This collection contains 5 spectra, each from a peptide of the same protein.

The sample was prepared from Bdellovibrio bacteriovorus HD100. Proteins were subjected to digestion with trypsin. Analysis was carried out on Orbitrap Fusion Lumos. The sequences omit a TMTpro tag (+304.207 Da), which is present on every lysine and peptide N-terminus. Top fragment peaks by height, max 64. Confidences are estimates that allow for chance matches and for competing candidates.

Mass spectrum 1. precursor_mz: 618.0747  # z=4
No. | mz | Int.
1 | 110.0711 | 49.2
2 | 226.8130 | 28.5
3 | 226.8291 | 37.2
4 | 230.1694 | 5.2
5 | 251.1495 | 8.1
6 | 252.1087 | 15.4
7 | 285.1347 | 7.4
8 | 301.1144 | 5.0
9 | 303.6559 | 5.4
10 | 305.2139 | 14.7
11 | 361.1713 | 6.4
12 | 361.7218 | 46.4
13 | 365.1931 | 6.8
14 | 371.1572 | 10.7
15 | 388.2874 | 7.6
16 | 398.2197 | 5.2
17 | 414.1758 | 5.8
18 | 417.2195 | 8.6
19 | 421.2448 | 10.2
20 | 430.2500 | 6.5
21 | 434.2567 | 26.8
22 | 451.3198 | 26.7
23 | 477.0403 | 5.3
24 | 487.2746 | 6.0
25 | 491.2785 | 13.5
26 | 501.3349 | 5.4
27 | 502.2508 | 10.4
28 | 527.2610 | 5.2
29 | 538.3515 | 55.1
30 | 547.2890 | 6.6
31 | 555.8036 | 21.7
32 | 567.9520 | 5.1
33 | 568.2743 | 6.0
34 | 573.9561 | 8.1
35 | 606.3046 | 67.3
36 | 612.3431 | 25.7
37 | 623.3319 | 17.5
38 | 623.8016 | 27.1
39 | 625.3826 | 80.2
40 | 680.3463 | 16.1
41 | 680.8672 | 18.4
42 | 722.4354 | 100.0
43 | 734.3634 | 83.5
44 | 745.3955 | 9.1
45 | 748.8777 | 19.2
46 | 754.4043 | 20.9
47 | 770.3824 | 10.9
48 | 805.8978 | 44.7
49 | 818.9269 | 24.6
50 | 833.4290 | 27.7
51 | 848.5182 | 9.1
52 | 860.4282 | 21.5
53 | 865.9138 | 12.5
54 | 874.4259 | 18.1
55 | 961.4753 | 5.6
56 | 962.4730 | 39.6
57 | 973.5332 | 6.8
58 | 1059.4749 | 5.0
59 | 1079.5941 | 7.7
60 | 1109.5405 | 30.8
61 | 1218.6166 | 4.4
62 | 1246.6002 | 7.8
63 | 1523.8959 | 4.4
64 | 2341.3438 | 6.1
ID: EGDQVEFHLHNHPSSK 99%
Marked peaks:
mz,ion
722.4354,y4+
734.3634,b4+
625.3826,y3+
606.3046,b3+
538.3515,y2+
110.0711,H immonium
361.7218,y4++
805.8978,b11++
962.4730,b6+
1109.5405,b7+
833.4290,b5+
623.8016,b8++
434.2567,b1+
451.3198,y1+
612.3431,y8++
818.9269,y11++
555.8036,y7++
754.4043,y10++
748.8777,b10++
680.8672,y9++
874.4259,b12++
680.3463,b9++
252.1087,HN internal
305.2139,cleaved tag
491.2785,b2+
865.9138,b12-NH3++
502.2508,HLHN internal
421.2448,y5-H2O++
745.3955,y10-H2O++
251.1495,HL internal
1246.6002,b8+
285.1347,FH internal
365.1931,LHN internal
973.5332,y6+
547.2890,y7-NH3++
430.2500,y5++
487.2746,y6++
414.1758,EFH internal
527.2610,EFHL internal
398.2197,FHL internal
301.1144,GDQ internal

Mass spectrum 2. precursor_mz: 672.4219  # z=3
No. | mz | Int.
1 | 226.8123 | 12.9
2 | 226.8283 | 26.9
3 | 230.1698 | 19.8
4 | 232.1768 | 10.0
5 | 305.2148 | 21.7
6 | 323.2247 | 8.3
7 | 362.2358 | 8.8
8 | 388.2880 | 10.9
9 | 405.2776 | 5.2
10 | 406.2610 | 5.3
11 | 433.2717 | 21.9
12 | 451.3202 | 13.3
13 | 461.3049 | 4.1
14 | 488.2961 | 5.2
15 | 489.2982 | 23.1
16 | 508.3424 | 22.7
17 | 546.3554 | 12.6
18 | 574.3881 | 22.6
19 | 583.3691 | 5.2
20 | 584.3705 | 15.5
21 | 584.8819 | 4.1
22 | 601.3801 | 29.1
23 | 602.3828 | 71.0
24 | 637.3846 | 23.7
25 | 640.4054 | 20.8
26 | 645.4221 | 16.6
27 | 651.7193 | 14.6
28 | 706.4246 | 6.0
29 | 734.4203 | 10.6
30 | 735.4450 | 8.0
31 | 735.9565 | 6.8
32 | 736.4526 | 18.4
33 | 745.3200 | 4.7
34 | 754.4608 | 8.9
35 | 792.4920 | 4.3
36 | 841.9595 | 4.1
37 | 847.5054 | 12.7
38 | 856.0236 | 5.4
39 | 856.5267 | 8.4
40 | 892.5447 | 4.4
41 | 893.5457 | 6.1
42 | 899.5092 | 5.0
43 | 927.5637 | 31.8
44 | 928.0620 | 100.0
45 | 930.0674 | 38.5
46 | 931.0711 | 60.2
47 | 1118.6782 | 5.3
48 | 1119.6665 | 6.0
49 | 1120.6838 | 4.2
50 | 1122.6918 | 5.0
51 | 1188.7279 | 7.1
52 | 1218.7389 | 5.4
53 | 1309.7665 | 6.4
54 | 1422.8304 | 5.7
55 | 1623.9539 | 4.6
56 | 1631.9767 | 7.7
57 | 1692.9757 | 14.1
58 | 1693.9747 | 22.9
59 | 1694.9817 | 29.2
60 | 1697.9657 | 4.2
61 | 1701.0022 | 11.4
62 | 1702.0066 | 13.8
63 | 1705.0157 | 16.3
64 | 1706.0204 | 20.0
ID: GAIGMLKVEGK 99%
Marked peaks:
mz,ion
637.3846,y3+
508.3424,y2+
433.2717,b2+
305.2148,cleaved tag
640.4054,b7++
736.4526,y4+
451.3202,y1+
847.5054,b6+
546.3554,b3+
734.4203,b5+
754.4608,b9++
362.2358,b1+
706.4246,a5+
405.2776,a2+
584.8819,y5++

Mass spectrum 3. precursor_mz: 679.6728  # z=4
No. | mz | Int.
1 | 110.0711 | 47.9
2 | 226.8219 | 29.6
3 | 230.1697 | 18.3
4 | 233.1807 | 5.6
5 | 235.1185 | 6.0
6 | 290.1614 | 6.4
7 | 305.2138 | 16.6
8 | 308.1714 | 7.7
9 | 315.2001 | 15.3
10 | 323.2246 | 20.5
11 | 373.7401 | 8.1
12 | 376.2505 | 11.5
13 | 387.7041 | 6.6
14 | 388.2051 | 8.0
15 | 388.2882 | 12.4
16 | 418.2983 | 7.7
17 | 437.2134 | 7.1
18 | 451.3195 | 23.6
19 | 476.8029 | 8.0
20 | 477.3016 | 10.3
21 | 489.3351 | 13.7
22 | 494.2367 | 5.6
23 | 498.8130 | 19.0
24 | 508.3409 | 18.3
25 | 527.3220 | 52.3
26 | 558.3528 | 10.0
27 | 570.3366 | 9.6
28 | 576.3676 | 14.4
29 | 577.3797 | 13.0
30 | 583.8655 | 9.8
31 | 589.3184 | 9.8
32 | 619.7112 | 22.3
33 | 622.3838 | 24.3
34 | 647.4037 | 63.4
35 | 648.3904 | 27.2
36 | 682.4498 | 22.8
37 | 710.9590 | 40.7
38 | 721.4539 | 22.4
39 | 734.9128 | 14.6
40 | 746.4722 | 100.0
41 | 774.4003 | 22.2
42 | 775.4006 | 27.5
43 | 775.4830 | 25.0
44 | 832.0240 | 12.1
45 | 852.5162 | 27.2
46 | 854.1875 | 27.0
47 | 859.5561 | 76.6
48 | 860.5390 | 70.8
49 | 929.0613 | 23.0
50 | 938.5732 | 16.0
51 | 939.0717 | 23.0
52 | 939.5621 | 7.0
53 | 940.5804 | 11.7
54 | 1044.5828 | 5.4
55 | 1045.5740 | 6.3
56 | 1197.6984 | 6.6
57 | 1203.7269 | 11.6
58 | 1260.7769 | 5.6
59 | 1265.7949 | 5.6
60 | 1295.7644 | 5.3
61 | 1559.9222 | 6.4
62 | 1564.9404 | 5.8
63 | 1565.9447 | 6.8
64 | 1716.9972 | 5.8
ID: AISAVIHGLEGPIKVNGK 99%
Marked peaks:
mz,ion
746.4722,b5+
859.5561,b6+
860.5390,y11++
647.4037,b4+
527.3220,b8++
110.0711,H immonium
710.9590,y8++
648.3904,b10++
775.4830,y9++
622.3838,y3+
451.3195,y1+
929.0613,y12++
682.4498,y7++
721.4539,y4+
619.7112,y12+++
498.8130,b7++
508.3409,y2+
305.2138,cleaved tag
576.3676,b3+
489.3351,b2+
577.3797,y5++
832.0240,y10++
376.2505,b1+
558.3528,b3-H2O+
583.8655,b9++
308.1714,IHG internal
437.2134,HGLE internal
1295.7644,b10+

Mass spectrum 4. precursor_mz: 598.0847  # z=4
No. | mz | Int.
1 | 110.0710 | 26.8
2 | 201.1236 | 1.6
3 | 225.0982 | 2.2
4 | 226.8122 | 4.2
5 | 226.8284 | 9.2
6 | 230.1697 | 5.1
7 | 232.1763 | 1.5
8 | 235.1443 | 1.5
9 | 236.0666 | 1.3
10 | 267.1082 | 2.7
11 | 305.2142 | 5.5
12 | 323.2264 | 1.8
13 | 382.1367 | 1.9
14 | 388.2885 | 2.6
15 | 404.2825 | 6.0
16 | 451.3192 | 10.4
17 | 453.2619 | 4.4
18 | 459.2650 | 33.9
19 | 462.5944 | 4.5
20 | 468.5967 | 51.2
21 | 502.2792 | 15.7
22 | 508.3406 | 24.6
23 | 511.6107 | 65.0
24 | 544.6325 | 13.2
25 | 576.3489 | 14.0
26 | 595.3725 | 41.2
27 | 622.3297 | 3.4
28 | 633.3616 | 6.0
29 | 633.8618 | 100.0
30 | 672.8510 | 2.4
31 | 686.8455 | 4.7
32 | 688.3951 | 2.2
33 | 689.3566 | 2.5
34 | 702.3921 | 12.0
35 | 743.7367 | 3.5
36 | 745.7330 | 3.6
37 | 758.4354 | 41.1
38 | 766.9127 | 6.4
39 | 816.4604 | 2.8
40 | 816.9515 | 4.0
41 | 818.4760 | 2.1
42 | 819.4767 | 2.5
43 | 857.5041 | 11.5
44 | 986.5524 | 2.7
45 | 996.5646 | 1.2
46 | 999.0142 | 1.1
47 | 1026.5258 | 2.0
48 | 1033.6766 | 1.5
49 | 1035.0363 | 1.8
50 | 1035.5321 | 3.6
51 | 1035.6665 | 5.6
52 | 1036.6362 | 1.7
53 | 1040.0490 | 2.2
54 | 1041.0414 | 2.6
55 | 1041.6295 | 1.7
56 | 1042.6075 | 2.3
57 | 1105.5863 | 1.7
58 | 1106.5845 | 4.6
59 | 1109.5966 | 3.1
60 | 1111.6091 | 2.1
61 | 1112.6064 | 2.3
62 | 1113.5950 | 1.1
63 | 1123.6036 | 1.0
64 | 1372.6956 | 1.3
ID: VEGKEDHEVYSGK 99%
Marked peaks:
mz,ion
633.8618,b6++
511.6107,b8+++
468.5967,b7+++
595.3725,y3+
758.4354,y4+
110.0710,H immonium
508.3406,y2+
576.3489,b5++
544.6325,b9+++
702.3921,b7++
857.5041,y5+
451.3192,y1+
766.9127,b8++
404.2825,b1+
305.2142,cleaved tag
1106.5845,y7-NH3+
986.5524,y6+
267.1082,HE internal
382.1367,EDH internal
1105.5863,y7-H2O+
1123.6036,y7+

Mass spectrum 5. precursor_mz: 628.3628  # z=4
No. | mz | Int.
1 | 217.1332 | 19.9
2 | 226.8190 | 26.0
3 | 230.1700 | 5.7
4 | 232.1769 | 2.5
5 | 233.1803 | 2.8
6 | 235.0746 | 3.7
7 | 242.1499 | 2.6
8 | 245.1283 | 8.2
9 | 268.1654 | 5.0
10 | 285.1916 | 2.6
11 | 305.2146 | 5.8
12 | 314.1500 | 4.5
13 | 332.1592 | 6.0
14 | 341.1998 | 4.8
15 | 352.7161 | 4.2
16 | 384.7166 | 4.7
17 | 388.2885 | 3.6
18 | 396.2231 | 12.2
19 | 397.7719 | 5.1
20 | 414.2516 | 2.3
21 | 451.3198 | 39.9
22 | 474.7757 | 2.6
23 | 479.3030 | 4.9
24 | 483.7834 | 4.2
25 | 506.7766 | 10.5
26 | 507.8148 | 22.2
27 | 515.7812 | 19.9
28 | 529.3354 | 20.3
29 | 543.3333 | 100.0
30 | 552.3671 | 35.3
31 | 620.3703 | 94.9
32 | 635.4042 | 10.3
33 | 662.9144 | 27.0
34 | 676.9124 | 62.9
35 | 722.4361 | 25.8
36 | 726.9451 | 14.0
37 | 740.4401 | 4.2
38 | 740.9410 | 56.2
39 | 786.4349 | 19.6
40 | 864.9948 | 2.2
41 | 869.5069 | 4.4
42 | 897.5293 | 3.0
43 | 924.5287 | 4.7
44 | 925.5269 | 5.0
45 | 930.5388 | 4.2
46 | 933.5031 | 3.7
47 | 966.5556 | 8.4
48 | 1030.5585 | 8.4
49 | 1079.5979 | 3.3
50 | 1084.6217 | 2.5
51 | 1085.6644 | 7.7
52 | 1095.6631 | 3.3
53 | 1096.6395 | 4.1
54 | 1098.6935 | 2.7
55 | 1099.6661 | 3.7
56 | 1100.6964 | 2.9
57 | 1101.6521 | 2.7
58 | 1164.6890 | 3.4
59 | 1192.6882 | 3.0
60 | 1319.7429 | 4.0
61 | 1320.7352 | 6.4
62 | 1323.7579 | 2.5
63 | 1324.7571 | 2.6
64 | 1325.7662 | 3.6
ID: GKYGAPGLQPFSM(ox)TK 99%
Marked peaks:
mz,ion
543.3333,b5++
620.3703,b7++
676.9124,b8++
740.9410,b9++
451.3198,y1+
552.3671,y2+
722.4361,y4-CH4SO+
507.8148,b4++
217.1332,PF-CO internal
515.7812,y6++
786.4349,y4+
396.2231,PGLQ internal
506.7766,y6-H2O++
635.4042,y3-CH4SO+
1030.5585,y6+
966.5556,y6-CH4SO+
245.1283,PF internal
1085.6644,b5+
332.1592,PFS internal
305.2146,cleaved tag
397.7719,b2++
268.1654,PGL internal
479.3030,b3++
341.1998,y3-H2O++
384.7166,y4-H2O++
314.1500,PFS-H2O internal
869.5069,y5-CH4SO+
483.7834,y6-CH4SO++
235.0746,SM(ox) internal
933.5031,y5+
242.1499,LQ internal

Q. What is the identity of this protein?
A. Copper-containing nitrite reductase (Bd2608, Q6MK08).

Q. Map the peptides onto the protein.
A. EGDQVEFHLHNHPSSK (91-106), GKYGAPGLQPFSMTK (193-207), GAIGMLKVEGK (313-323), VEGKEDHEVYSGK (320-332), AISAVIHGLEGPIKVNGK (406-423).

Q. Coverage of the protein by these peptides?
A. The peptides include 69 of the 471 residues of the protein (15%).